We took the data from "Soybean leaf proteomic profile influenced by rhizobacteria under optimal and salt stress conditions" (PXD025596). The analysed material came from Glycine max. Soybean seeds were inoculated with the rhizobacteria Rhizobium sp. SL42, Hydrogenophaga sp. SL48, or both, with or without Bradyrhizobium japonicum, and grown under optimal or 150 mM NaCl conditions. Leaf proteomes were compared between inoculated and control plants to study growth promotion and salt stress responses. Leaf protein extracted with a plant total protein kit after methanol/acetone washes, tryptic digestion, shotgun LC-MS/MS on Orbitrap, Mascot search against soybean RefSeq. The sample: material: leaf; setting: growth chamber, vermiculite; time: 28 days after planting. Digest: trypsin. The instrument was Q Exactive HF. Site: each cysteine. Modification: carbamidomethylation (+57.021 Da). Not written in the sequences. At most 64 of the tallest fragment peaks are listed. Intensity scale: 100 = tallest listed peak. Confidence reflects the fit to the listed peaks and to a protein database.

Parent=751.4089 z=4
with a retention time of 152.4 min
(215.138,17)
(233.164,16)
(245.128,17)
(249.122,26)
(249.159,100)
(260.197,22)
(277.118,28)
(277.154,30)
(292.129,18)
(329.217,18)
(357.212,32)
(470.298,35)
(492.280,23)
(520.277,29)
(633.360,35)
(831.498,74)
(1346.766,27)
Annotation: 260.197 y2 | 831.498 y7 | 1346.766 y13 | 492.280 y14+++ | 277.154 b2 | 520.277 b5 | 633.360 b6 | 470.298 y4-H2O | 249.159 a2 | 215.138 TL internal | 245.128 PF internal | 249.122 FE-CO internal | 277.118 FE internal | 292.129 YQ internal | 357.212 LSGV internal
Hits: {"YLSGVILFEETLYQSTAAGKPFVEVLK": "90%"}
Modifications: none
Monoisotopic mass: 3001.6052 Da
Precursor mass error: +0.4 ppm
Share of listed intensity explained: 94%
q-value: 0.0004